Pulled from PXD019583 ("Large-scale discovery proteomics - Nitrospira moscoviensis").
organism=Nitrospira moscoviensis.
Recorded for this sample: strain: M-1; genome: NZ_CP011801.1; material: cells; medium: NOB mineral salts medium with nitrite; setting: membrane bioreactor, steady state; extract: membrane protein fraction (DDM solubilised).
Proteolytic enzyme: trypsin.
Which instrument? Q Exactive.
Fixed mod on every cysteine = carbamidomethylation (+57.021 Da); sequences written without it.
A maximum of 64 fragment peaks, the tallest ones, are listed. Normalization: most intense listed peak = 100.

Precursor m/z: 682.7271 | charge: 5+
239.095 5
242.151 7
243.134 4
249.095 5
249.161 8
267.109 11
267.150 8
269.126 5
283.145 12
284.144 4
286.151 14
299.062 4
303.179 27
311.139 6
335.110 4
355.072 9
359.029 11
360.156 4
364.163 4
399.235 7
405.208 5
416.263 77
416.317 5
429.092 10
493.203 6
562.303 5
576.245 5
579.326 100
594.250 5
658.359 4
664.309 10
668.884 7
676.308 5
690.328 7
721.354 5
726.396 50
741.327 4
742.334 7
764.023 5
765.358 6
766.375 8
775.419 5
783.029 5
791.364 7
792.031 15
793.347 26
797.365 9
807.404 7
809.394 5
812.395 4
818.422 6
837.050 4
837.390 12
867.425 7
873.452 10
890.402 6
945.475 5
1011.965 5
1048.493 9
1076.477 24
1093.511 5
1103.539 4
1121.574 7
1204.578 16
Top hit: TGFSRDEPWKM[+15.9949]TGSSLPEHETFFFYLQR, almost certain, 99%
Precursor error: +3.4 ppm
Share of listed intensity explained: 68%
Cleavages seen: 15 of 27
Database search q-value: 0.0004
Order taken from the database: T1-D6, T12-L16, P17-E18, H19-E20, Q27-R28
Assigned peaks: 579.326: y4; 416.263: y3; 726.396: y5; 303.179: y2; 793.347: b7; 1076.477: b9; 1204.578: b10; 286.151: y2-NH3; 283.145: internal-FY-CO; 267.109: internal-EH; 664.309: b6; 873.452: y6; 797.365: b21(3+); 1048.493: a9; 1121.574: y8; 807.404: y12(2+); 242.151: internal-LQ; 399.235: y3-NH3; 311.139: internal-FY; 493.203: internal-PEHE; 890.402: b8; 765.358: a7; 562.303: y4-NH3; 594.250: internal-PEHET; 1011.965: b18(2+); 676.308: b11(2+); 741.327: internal-PEHETF; 364.163: internal-PEH